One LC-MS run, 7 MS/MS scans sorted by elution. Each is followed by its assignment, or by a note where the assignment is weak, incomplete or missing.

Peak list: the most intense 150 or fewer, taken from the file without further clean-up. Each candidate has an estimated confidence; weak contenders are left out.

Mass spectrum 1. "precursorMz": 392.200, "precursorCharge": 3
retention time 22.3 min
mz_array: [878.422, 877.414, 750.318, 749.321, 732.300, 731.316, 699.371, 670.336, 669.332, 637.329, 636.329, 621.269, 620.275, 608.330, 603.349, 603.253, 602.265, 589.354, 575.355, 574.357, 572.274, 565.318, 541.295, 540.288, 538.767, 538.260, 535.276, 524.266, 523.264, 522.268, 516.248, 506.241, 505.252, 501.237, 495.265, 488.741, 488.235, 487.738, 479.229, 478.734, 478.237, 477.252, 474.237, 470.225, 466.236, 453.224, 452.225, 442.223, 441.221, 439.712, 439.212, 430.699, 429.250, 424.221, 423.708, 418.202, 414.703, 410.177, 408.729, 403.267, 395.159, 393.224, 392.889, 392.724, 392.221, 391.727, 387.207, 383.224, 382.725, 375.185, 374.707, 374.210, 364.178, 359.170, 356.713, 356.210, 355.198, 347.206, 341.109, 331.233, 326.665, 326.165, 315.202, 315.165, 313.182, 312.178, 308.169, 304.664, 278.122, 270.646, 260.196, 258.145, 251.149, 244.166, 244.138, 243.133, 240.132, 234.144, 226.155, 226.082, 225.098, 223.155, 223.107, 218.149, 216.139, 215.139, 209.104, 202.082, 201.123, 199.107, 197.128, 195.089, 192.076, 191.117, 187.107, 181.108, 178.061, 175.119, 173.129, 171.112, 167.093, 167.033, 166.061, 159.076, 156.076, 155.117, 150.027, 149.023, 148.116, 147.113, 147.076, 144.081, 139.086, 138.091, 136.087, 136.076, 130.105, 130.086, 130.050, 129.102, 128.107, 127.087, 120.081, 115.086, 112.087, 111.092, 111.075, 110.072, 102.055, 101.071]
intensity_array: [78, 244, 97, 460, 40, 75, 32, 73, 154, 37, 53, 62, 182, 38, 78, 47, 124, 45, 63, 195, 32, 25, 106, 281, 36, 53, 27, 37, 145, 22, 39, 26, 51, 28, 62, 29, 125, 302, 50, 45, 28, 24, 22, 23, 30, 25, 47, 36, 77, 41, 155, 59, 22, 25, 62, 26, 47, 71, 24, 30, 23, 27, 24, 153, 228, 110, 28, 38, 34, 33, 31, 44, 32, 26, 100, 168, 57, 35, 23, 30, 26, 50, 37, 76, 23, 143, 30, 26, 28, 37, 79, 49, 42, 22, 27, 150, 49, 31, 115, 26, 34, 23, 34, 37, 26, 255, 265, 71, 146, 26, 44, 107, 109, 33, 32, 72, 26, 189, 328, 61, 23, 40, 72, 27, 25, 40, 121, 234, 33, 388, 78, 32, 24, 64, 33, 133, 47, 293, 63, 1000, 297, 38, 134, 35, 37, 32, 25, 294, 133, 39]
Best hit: VTPKEW(ox)RDQ (prob. 70%)
Observed mass: 1173.578 Da
Assignments:
101.071,Imm-Q
102.055,Imm-E
112.087,Imm-R-NH3
130.050,y1-NH3
147.076,y1
173.129,a2
201.123,b2
355.198,PKE internal
418.202,y3
430.699,y6-NH3++
439.212,y6++
439.712,y6++ iso1
478.734,y7-H2O++
479.229,y7-NH3++
487.738,y7++
488.235,y7++ iso1
488.741,y7++ iso2
538.260,y8++
538.767,y8++ iso1
602.265,y4-H2O
603.253,y4-NH3
620.275,y4
731.316,y5-H2O
732.300,y5-NH3
749.321,y5
750.318,y5 iso1
877.414,y6
878.422,y6 iso1

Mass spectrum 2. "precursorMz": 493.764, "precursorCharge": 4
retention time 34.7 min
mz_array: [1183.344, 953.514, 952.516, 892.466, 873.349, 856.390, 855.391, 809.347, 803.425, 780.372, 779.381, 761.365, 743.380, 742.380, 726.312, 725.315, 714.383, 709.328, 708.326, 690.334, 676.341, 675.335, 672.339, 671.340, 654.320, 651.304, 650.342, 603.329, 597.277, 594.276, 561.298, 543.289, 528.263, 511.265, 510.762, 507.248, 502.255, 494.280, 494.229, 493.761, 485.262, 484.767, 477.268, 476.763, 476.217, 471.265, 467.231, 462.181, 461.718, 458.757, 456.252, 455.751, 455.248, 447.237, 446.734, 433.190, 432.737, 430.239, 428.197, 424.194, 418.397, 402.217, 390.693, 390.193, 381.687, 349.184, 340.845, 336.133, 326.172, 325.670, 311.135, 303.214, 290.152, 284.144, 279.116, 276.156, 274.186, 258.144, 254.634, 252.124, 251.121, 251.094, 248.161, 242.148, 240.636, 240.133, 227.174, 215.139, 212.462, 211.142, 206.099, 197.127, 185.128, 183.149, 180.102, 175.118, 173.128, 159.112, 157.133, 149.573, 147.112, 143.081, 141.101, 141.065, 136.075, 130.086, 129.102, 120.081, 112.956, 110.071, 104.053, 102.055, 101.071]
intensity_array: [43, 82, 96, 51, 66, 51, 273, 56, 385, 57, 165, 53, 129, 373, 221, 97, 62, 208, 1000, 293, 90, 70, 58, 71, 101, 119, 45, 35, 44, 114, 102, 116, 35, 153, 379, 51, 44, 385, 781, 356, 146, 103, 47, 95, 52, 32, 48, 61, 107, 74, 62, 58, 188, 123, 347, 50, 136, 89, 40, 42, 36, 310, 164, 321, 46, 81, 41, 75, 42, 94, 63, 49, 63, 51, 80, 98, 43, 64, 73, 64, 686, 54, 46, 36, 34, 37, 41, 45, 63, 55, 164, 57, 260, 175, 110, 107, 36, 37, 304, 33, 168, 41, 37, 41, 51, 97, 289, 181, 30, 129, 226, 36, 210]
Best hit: KGQH(cam)AAEIQPLAQSHATK (prob. 45%); K(cam)GQHAAEIQPLAQSHATK (prob. 25%)
Positional isomers that this scan does not fully resolve.
Observed mass: 1971.027 Da
Assignments, assuming the first:
101.071,Imm-Q
102.055,Imm-E
110.071,Imm-H
129.102,y1-H2O
130.086,y1-NH3
147.112,y1
248.161,y2
254.634,b4++
290.152,b5++
325.670,b6++
326.172,b6++ iso1
340.845,b9+++
381.687,b7-NH3++
390.193,b7++
390.693,b7++ iso1
424.194,AQSH internal
446.734,b8++
447.237,b8++ iso1
476.763,y9++
477.268,y9++ iso1
493.761,prec++++
502.255,b9-NH3++
510.762,b9++
511.265,b9++ iso1
543.289,y5
561.298,b5-H2O
650.342,b6
654.320,y6-NH3
671.340,y6
672.339,y6 iso1
742.380,y7
743.380,y7 iso1
761.365,b7-H2O
779.381,b7
892.466,b8
952.516,y9
953.514,y9 iso1

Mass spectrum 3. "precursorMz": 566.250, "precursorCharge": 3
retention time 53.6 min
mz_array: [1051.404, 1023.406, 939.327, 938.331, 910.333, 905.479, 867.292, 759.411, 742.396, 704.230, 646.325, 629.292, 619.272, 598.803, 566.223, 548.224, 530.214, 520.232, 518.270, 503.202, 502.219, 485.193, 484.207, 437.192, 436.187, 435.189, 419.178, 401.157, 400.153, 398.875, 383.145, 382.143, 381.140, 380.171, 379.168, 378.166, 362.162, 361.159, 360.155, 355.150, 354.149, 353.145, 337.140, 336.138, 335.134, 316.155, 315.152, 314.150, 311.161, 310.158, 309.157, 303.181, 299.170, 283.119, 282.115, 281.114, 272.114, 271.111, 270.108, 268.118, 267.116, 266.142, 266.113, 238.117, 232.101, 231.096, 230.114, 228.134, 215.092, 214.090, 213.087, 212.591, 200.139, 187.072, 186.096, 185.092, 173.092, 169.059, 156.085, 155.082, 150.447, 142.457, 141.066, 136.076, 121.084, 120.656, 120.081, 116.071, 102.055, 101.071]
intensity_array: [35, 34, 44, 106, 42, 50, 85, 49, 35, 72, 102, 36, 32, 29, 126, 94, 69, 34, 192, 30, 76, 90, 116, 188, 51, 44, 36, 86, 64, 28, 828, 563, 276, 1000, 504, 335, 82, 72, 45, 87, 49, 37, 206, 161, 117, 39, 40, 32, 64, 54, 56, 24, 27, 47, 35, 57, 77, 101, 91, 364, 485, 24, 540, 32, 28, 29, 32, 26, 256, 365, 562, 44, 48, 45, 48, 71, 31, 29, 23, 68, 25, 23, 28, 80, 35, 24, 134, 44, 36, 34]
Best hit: (fo)-EDC(cam)DRYALQSQQR (prob. 35%)
Observed mass: 1695.728 Da
Assignments:
101.071,Imm-Q
102.055,Imm-E
136.076,Imm-Y
303.181,y2
315.152,y5-NH3++
518.270,y4
629.292,y5-NH3
646.325,y5
704.230,b5
759.411,y6
867.292,b6
910.333,a7
938.331,b7
939.327,b7 iso1
1051.404,b8

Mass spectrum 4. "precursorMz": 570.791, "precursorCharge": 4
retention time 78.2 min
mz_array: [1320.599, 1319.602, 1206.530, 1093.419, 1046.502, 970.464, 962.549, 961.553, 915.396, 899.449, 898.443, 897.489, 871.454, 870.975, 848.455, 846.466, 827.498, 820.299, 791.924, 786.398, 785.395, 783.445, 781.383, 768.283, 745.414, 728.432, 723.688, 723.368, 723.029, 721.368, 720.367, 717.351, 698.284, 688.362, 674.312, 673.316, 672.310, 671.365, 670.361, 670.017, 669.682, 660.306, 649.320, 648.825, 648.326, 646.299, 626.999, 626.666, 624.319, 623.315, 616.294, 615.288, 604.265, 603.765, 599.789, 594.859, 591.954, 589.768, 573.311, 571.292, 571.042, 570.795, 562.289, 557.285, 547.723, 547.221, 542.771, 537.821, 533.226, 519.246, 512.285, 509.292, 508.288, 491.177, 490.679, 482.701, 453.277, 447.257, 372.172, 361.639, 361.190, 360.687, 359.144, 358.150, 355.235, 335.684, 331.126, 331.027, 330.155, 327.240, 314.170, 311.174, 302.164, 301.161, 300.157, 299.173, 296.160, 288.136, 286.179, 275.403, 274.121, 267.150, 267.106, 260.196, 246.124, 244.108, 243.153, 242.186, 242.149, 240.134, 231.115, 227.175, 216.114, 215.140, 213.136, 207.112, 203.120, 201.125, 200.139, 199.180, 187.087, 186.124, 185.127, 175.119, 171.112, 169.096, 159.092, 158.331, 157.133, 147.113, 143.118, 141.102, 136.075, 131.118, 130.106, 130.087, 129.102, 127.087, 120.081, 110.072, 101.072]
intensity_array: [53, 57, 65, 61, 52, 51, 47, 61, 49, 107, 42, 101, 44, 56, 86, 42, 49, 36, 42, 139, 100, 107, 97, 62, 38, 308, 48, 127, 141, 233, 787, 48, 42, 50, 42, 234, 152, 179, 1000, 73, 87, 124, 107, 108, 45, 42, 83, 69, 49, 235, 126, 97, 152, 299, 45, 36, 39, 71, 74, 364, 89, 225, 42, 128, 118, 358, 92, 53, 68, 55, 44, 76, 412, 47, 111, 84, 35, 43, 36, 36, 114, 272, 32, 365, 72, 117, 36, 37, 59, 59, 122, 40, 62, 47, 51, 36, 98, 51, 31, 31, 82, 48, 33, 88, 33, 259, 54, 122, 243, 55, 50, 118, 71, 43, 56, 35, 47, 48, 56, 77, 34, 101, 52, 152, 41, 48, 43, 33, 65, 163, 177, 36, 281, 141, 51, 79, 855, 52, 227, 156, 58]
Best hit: IC(cam)EHGTHEELLLKPN(deam)GLYR (prob. 99%)
Matched intensity: 35%
Protein's organism: Mus musculus
Observed mass: 2279.135 Da
Assignments:
110.072,Imm-H
136.075,Imm-Y
175.119,y1
246.124,a2
274.121,b2
360.687,y6++
361.190,y6++ iso1
482.701,b8++
508.288,y4
509.292,y4 iso1
537.821,y9++
547.221,b9++
547.723,b9++ iso1
570.795,prec++++
571.042,prec++++ iso1
603.765,b10++
604.265,b10++ iso1
623.315,y5
624.319,y5 iso1
626.666,y16+++
626.999,y16+++ iso1
648.326,b17+++
660.306,b11++
669.682,y17+++
670.017,y17+++ iso1
698.284,b6
720.367,y6
721.368,y6 iso1
723.029,y18+++
723.368,y18+++ iso1
791.924,y13++
848.455,y7
870.975,y15++
961.553,y8
962.549,y8 iso1
1206.530,b10
1319.602,b11
1320.599,b11 iso1

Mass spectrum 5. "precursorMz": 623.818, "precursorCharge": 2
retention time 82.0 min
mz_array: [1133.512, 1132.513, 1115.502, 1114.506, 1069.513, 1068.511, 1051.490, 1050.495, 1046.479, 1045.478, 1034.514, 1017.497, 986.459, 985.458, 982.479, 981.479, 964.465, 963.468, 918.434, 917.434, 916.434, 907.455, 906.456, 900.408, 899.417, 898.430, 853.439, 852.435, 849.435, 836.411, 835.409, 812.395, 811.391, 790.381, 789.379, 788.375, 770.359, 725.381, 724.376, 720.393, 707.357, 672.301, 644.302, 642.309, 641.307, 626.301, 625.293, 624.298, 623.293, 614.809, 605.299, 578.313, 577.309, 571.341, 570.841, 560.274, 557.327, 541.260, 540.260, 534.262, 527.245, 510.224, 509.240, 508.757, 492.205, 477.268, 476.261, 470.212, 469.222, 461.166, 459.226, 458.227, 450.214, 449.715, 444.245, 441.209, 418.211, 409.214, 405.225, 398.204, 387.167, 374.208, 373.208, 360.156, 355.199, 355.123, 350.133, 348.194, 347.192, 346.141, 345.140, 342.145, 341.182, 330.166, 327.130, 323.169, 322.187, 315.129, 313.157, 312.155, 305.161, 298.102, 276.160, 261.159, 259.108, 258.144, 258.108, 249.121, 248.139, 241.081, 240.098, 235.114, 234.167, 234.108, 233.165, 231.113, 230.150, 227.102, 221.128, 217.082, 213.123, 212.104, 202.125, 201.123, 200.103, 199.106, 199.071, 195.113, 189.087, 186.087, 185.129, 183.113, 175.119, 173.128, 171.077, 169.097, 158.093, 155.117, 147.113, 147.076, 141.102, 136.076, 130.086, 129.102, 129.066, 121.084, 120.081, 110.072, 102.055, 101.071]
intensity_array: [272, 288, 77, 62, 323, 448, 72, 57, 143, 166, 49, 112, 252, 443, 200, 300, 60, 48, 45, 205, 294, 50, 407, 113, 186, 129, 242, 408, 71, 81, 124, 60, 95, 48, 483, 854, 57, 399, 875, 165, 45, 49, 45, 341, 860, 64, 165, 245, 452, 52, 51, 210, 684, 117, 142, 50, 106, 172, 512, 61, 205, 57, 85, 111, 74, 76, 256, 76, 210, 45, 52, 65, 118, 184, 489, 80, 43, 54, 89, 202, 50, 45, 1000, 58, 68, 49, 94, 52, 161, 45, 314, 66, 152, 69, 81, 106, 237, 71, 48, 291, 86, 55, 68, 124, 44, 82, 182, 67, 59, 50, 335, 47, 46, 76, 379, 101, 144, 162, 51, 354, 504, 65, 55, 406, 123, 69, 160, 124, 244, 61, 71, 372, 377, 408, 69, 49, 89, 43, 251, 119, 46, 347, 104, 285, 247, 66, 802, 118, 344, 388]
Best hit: (fo)-LAQGEYIAPEK (prob. 85%)
Matched intensity: 23%
Observed mass: 1245.621 Da
Assignments:
101.071,Imm-Q
102.055,Imm-E
129.102,y1-H2O
130.086,y1-NH3
136.076,Imm-Y
147.113,y1
185.129,a2
195.113,b2-H2O
213.123,b2
258.144,y2-H2O
315.129,QGE internal
323.169,b3-H2O
341.182,b3
348.194,YIA internal
350.133,GEY internal
355.199,y3-H2O
373.208,y3
374.208,y3 iso1
398.204,b4
444.245,y4
508.757,y9-H2O++
509.240,b5-H2O
510.224,b5-NH3
527.245,b5
557.327,y5
614.809,prec-H2O++
672.301,b6-H2O
720.393,y6
849.435,y7
906.456,y8
907.455,y8 iso1
1017.497,y9-NH3
1034.514,y9

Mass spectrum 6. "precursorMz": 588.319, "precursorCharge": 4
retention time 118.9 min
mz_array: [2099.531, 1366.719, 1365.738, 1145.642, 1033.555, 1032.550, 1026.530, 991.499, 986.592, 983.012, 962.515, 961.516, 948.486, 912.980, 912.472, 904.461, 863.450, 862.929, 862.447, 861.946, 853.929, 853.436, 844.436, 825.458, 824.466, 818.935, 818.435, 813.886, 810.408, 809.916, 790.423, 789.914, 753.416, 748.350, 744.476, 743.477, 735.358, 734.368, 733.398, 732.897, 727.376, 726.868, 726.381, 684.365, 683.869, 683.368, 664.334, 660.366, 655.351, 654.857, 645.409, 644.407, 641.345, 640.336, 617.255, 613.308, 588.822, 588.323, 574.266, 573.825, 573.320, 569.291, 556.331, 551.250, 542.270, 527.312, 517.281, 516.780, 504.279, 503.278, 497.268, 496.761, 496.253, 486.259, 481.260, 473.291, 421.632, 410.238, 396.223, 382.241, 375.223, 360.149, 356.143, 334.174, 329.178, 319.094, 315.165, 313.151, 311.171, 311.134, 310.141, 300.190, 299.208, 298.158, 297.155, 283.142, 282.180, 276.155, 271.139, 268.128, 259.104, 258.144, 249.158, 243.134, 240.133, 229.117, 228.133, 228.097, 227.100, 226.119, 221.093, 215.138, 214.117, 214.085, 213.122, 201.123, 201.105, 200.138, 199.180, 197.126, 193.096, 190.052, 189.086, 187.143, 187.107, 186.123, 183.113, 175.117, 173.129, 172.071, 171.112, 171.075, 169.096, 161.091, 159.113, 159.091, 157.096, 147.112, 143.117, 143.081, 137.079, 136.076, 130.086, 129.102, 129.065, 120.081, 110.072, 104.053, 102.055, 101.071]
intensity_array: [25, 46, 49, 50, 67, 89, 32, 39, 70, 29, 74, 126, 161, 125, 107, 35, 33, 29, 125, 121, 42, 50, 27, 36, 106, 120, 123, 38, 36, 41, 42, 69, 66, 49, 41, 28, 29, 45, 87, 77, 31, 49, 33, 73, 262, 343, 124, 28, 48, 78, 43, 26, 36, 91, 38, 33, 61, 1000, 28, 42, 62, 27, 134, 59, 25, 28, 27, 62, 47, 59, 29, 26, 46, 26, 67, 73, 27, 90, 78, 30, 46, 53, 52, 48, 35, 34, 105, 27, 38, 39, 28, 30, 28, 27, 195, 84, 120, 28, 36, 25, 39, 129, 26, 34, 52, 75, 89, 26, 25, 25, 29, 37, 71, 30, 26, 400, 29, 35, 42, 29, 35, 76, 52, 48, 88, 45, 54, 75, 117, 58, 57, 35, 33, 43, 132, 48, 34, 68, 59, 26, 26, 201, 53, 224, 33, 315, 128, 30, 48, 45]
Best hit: ISVAGVTSGNVGYLAHAIHQVT(fo)K (prob. 90%)
Matched intensity: 56%
Protein's organism: Mus musculus
Observed mass: 2349.247 Da
Assignments:
101.071,Imm-Q
110.072,Imm-H
129.065,AG internal
129.102,y1-H2O
130.086,y1-NH3
136.076,Imm-Y
137.079,Imm-Y iso1
143.117,VA-CO internal
147.112,y1
157.096,GV internal
159.113,SV-CO internal
161.091,TS-CO internal
169.096,SV-H2O internal
171.075,TS-H2O internal
171.112,VA internal
172.071,GN internal
173.129,a2
183.113,b2-H2O
187.107,SV internal
189.086,TS internal
193.096,GY-CO internal
200.138,QV-CO internal
201.123,b2
214.117,y5+++
221.093,GY internal
228.133,QV internal
229.117,VT(fo) internal
243.134,y4-H2O++
258.144,y2-H2O
259.104,SGN internal
271.139,GNV internal
276.155,y2
282.180,b3-H2O
300.190,b3
315.165,SVAG internal
329.178,AGVT internal
334.174,GYL internal
360.149,TSGN internal
375.223,y3
410.238,b5-H2O
481.260,y8++
486.259,y4-NH3
503.278,y4
516.780,y9++
517.281,y9++ iso1
527.312,b6
573.320,y10++
573.825,y10++ iso1
640.336,y5
641.345,y5 iso1
654.857,y11++
683.368,y12++
683.869,y12++ iso1
684.365,y12++ iso2
732.897,y13++
733.398,y13++ iso1
753.416,y6
789.914,y14++
809.916,y15-NH3++
818.435,y15++
818.935,y15++ iso1
824.466,y7
853.436,y16-NH3++
861.946,y16++
862.447,y16++ iso1
912.472,y17++
912.980,y17++ iso1
961.516,y8
962.515,y8 iso1
1032.550,y9
1033.555,y9 iso1
1145.642,y10
1365.738,y12

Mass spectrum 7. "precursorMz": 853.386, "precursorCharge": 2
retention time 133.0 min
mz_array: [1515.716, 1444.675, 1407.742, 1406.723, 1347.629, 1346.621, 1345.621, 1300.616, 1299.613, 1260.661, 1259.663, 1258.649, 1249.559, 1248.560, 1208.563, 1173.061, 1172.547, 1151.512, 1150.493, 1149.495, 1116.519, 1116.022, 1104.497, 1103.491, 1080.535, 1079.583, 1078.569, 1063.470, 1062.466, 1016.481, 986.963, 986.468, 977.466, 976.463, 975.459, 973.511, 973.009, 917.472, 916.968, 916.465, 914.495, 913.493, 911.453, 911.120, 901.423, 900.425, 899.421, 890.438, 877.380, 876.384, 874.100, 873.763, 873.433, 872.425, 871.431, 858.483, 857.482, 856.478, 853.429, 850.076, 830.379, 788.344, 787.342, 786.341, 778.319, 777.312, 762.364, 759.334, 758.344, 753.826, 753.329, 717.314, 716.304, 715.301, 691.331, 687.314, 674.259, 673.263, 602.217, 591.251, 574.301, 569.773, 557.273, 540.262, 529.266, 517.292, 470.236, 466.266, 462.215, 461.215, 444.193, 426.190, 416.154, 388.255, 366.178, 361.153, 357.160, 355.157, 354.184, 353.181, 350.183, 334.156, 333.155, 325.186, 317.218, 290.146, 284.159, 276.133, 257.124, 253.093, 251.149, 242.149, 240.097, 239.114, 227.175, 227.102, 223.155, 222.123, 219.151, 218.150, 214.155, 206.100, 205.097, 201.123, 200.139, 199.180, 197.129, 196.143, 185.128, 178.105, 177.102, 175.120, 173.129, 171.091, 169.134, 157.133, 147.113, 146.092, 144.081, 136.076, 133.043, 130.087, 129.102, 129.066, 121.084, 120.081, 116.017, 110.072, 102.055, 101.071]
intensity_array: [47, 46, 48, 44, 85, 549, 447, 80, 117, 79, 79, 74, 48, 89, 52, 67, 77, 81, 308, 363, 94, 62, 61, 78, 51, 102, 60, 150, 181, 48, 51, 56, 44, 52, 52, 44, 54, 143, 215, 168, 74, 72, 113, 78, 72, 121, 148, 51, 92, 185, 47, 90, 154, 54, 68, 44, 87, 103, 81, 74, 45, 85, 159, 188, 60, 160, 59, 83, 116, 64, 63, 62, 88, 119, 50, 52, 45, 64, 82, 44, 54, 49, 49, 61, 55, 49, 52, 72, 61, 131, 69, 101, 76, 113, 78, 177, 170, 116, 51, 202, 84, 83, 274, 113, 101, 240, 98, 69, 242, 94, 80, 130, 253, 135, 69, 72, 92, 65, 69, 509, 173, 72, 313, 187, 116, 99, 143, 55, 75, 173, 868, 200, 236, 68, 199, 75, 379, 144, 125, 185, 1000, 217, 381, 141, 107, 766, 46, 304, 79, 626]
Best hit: SLC(cam)PVSWVS(fo)AWDDR (prob. 75%)
Observed mass: 1704.757 Da
Assignments:
133.043,Imm-C(cam)
173.129,a2
175.120,y1
201.123,b2
290.146,y2
333.155,a3
334.156,a3 iso1
361.153,b3
557.273,b5
591.251,y4
753.329,y12++
753.826,y12++ iso1
777.312,y6
778.319,y6 iso1
830.379,b7
876.384,y7
877.380,y7 iso1
911.453,b8-H2O
1062.466,y8
1063.470,y8 iso1
1149.495,y9
1150.493,y9 iso1
1248.560,y10
1249.559,y10 iso1
1345.621,y11
1346.621,y11 iso1
1347.629,y11 iso2

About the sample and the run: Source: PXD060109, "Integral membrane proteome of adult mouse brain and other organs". Sample source (organism): Mus musculus. Sample details: genotype: wild type; material: heart; extract: integral membrane fraction (carbonate-extracted); time: adult. Proteolytic enzyme: trypsin.